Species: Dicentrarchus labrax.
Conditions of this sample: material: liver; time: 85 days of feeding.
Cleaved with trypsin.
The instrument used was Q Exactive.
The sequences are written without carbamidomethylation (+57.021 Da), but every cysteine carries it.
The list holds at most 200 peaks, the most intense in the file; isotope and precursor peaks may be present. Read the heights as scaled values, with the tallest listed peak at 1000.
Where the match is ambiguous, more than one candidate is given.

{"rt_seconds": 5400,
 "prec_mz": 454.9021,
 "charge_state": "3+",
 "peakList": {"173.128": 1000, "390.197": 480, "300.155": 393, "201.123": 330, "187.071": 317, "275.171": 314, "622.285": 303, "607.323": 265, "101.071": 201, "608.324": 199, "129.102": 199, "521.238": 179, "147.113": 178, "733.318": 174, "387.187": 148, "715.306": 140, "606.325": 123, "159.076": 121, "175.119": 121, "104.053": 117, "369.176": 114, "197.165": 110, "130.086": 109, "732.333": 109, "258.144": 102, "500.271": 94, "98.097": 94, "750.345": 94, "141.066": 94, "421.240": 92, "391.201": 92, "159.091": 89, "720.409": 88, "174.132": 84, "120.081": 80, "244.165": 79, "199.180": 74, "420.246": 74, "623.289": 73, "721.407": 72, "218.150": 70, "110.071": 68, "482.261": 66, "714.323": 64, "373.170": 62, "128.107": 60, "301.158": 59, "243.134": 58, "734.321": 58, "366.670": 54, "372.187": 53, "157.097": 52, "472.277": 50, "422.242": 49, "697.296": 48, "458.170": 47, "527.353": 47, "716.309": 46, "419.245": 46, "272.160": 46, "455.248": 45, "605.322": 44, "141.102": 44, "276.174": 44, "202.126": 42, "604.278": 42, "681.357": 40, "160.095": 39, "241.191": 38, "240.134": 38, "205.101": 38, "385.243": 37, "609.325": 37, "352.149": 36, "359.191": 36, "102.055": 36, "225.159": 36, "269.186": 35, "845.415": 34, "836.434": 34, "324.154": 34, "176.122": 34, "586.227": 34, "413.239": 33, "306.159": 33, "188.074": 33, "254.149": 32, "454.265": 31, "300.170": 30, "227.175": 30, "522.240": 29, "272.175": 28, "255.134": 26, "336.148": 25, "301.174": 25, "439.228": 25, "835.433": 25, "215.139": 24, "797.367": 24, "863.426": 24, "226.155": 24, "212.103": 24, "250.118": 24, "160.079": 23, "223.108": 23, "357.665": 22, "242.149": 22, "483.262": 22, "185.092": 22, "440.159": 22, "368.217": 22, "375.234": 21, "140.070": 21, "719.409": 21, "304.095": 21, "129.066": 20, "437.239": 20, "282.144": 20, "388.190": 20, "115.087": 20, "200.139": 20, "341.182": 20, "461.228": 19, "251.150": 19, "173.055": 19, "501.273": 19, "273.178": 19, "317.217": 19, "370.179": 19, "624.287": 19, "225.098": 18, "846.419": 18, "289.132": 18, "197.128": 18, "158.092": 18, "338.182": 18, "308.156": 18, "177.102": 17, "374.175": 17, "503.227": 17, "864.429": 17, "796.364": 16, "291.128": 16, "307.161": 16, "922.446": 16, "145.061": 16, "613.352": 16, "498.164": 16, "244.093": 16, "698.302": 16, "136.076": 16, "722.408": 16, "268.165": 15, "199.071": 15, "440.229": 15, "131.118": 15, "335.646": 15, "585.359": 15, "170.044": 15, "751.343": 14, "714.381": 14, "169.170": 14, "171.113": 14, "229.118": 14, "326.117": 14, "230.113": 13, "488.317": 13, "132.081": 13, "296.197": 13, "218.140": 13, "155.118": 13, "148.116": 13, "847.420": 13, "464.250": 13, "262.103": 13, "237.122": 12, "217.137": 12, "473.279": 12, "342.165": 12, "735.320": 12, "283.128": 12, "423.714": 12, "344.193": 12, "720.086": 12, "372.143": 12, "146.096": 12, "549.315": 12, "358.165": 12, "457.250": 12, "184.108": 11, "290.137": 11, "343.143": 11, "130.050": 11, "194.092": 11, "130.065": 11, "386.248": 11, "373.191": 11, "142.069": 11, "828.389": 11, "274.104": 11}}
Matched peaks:
immonium Q	101.071
immonium E	102.055
immonium M	104.053
int GA	129.066
y1-H2O	129.102
y1-NH3	130.086
int N[Deamidated]G-CO	145.061
y1	147.113
y1 isotope	148.116
int GE-CO	159.076
int GE-CO isotope	160.079
int LG	171.113
int N[Deamidated]G	173.055
a2	173.128
a2 isotope	174.132
int GE	187.071
int GE isotope	188.074
int LI-CO	199.180
y2-H2O	200.139
b2	201.123
b2 isotope	202.126
int QT-H2O	212.103
int EL-CO	215.139
y2	218.150
int LI	227.175
int QT	230.113
b3-H2O	240.134
int IQ	242.149
int EL	243.134
int N[Deamidated]GA	244.093
b3	258.144
y3	275.171
y3 isotope	276.174
int LGE-H2O	282.144
int LGE	300.155
int LGE isotope	301.158
int MN[Deamidated]G	304.095
a4	359.191
y7-H2O 2+	366.670
b4-H2O	369.176
b4-H2O isotope	370.179
y4-H2O	372.187
y4-NH3	373.170
y4-H2O isotope	373.191
y4-NH3 isotope	374.175
b4	387.187
b4 isotope	388.190
y4	390.197
y4 isotope	391.201
int LGEL	413.239
a5	472.277
a5 isotope	473.279
b5-H2O	482.261
b5-H2O isotope	483.262
b5	500.271
b5 isotope	501.273
y5	521.238
y5 isotope	522.240
a6	585.359
y6-H2O	604.278
b6	613.352
y6	622.285
y6 isotope	623.289
y7-H2O	732.333
y7-NH3	733.318
y7-NH3 isotope	734.321
y7-NH3 2nd isotope	735.320
y7	750.345
y7 isotope	751.343
y8-H2O	845.415
y8-H2O isotope	846.419
y8-H2O 2nd isotope	847.420
y8	863.426
y8 isotope	864.429
Match: SLGELIQTMN[Deamidated]GAK, 99%
Modifications: deamidation on N10
Chemical formula: C57H99N15O21S
Calculated mass: 1361.6861 Da
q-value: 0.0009
Protein's organism: Dicentrarchus labrax
Stretches of unproven order: S1-L2